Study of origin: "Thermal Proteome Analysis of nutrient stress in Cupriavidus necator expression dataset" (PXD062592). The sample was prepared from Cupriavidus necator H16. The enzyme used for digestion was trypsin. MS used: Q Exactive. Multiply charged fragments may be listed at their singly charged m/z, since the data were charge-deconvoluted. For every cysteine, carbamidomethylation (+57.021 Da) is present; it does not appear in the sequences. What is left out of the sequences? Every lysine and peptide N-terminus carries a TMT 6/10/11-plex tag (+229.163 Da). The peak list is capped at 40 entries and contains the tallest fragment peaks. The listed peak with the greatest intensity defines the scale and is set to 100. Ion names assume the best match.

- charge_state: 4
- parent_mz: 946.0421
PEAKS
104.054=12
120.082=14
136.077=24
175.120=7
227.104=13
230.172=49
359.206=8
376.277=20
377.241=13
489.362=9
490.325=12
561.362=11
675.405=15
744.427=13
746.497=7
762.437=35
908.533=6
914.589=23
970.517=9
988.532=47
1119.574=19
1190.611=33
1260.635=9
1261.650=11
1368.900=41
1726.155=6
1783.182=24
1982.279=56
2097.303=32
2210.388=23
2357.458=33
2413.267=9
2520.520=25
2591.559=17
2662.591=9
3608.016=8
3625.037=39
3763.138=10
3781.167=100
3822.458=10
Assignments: 376.28 y1+ +K, 489.36 y2+ +L, 746.50 y5+ +GTV, 914.59 y7+ +PA, 1368.90 y9+ +PK, 1726.16 y10+ +K, 1783.18 y11+ +G, 1982.28 y13+ +AQ, 2097.30 y14+ +D, 2210.39 y15+ +L, 2357.46 y16+ +F, 2520.52 y17+ +Y, 2591.56 y18+ +A, 2662.59 y19+ +A, 377.24 b1+ +F, 490.33 b2+ +L, 561.36 b3+ +A, 675.41 b4+ +N, 762.44 b5+ +S, 988.53 b7+ +PE, 1119.57 b8+ +M, 1190.61 b9+ +A, 1261.65 b10+ +A, 2413.27 b18+, 744.43 b5-H2O+, 970.52 b7-H2O+, 3781.17 parent+, 227.10 internal PE, 104.05 immonium M, 120.08 immonium F, 136.08 immonium Y, 230.17 cleaved tag
Suggested sequence: FLANSPEMAAYFLDAQGKPKPAGTVLK
How sure: 0.99
Share of listed intensity explained: 89%
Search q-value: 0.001
Taxon: Cupriavidus necator
Neutral mass: 3780.139 Da